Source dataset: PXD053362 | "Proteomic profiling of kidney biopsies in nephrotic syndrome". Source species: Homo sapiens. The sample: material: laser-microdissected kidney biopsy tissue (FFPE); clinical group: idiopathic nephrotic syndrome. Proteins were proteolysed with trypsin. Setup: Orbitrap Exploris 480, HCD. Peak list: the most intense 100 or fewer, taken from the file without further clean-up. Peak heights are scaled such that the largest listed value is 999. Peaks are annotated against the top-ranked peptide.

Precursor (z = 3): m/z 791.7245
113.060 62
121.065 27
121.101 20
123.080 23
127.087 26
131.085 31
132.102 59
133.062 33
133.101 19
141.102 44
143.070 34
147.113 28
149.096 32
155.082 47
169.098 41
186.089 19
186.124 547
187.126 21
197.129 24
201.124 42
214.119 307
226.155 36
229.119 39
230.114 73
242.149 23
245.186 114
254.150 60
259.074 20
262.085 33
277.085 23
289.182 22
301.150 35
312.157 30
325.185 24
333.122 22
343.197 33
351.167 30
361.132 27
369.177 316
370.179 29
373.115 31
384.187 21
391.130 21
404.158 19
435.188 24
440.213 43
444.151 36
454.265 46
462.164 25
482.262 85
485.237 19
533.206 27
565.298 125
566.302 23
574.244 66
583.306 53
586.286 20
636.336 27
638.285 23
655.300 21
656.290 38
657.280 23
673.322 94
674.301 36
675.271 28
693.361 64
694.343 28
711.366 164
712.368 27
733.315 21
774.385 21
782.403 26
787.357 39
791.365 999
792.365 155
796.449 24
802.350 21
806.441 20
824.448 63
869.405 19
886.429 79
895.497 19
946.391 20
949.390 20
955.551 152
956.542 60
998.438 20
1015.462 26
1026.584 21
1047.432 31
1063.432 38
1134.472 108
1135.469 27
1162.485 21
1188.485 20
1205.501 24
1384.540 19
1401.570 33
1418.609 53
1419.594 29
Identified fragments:
132.10 y1
245.19 y2
955.55 y9
1026.58 y10
214.12 b2
301.15 b3
574.24 b6
673.32 b7
787.36 b8
886.43 b9
1015.46 b10
1162.49 b11
1418.61 b14
384.19 b4-H2O
655.30 b7-H2O
656.29 b7-NH3
869.41 b9-NH3
998.44 b10-NH3
1401.57 b14-NH3
186.12 a2
254.15 internal-PGV
325.19 internal-APGV
333.12 internal-M[+15.9949]NA
343.20 internal-LTQ
361.13 internal-STGD
369.18 internal-PGVD
373.12 internal-EM[+15.9949]N-H2O
391.13 internal-EM[+15.9949]N
404.16 internal-M[+15.9949]NAA
462.16 internal-EM[+15.9949]NA
482.26 internal-PGVDL
583.31 internal-PGVDLT
187.13 a2 isotope
370.18 internal-PGVD isotope
Shortlist:
- NVSTGDVNVEM[+15.9949]NAAPGVDLTQLL [secure, 99%]
Chemical formula: C99H165N27O38S | Calculated mass: 2372.1530 Da | Precursor error: -0.5 ppm | Intensity explained: 42% | Backbone bonds with an ion: 12 of 22 | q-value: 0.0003 | Measured neutral mass: 2372.152 Da | Peptide ends: one end was not made by the enzyme | Order taken from the database: N1-V2, T4-D6, N12-A13, P15-Q21